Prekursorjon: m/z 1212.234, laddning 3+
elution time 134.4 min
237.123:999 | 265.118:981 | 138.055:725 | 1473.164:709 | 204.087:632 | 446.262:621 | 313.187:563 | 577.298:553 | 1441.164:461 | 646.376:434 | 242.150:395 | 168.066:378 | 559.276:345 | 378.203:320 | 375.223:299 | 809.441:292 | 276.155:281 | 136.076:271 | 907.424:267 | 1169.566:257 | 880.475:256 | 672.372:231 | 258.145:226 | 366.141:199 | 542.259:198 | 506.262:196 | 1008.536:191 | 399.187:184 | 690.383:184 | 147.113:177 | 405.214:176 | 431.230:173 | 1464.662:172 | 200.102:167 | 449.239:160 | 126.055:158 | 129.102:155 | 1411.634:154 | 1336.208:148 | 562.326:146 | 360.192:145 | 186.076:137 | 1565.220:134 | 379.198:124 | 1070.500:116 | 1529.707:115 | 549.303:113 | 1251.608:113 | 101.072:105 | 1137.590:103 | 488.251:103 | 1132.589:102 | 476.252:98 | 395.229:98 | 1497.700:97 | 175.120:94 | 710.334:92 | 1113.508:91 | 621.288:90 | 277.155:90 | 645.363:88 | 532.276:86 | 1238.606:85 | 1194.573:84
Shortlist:
* TYLQALPYFDRLDYVSMM[Oxidation]C[Carbamidomethyl]NEQAYSIAVEK (confidence 50%)
* TYLQALPYFDRLDYVSM[Oxidation]MC[Carbamidomethyl]NEQAYSIAVEK (confidence 45%)
The doubt is over which residue is modified.
From protein: NADH dehydrogenase [ubiquinone] iron-sulfur protein 2, mitochondrial (Ndufs2, Q91WD5) | Location: 128-157 | Taxon: Mus musculus
Assigned peaks under the best match: 101.072 (imm(Q)) | 129.102 (y1-H2O+) | 136.076 (imm(Y)) | 147.113 (y1+) | 200.102 (int(QA)) | 237.123 (a2+) | 242.150 (int(LQ)) | 258.145 (y2-H2O+) | 265.118 (b2+) | 276.155 (y2+) | 277.155 (int(YL)) | 313.187 (int(LQA)) | 360.192 (b3-H2O+) | 375.223 (y3+) | 378.203 (b3+) | 405.214 (int(YLQ)) | 446.262 (y4+) | 476.252 (int(YLQA)) | 488.251 (b4-H2O+) | 506.262 (b4+) | 549.303 (a5+) | 577.298 (b5+) | 646.376 (y6+) | 672.372 (b6-H2O+) | 690.383 (b6+) | 809.441 (y7+) | 880.475 (y8+) | 1008.536 (y9+) | 1194.573 (b10-H2O+) | 1441.164 (y24-CH4SO++) | 1464.662 (y24-NH3++) | 1473.164 (y24++) | 1497.700 (y25-CH4SO++) | 1529.707 (y25++) | 1565.220 (y26++)

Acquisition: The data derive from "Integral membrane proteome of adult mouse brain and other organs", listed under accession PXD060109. Source organism: Mus musculus. Experimental condition: genotype: wild type; material: kidney; extract: integral membrane fraction (carbonate-extracted); time: adult. Digest: trypsin.